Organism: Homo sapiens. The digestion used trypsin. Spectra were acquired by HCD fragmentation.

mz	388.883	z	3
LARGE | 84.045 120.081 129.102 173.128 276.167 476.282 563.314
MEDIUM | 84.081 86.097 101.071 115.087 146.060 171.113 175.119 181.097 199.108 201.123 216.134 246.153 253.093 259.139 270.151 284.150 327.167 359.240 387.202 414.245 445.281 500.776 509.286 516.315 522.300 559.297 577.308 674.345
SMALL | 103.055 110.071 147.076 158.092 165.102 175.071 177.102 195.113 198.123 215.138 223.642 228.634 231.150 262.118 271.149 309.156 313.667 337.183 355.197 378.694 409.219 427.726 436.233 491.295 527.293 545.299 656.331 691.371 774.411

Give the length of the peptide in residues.
Number of residues: 10.

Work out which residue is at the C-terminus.
Arginine, written R.

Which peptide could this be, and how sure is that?
FKPTQSSLTR - almost certain

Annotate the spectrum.
m/z 120.081: Imm-F
m/z 563.314: y5
m/z 276.167: b2
m/z 173.128: internal SL-CO
m/z 476.282: y4
m/z 84.045: Imm-Q-NH3
m/z 84.081: Imm-K-NH3
m/z 175.119: y1
m/z 86.097: Imm-L/I
m/z 171.113: internal PT-CO
m/z 101.071: Imm-Q
m/z 199.108: internal PT
m/z 201.123: internal SL
m/z 674.345: y6-NH3
m/z 181.097: internal PT-H2O
m/z 327.167: internal PTQ
m/z 509.286: y9^2+
m/z 500.776: y9-NH3^2+
m/z 158.092: y1-NH3
m/z 228.634: b4-H2O^2+
m/z 337.183: y6-H2O^2+
m/z 545.299: y5-H2O
m/z 147.076: internal SS-CO
m/z 436.233: b8-H2O^2+
m/z 691.371: y6
m/z 175.071: internal SS
m/z 309.156: internal PTQ-H2O
m/z 774.411: y7-H2O
m/z 215.138: internal LT

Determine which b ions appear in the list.
b2.

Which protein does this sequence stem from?
Zinc finger protein 638 (ZNF638, Q14966), residues 1456 to 1465.

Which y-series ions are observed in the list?
y1, y4, y5, y6 and y9.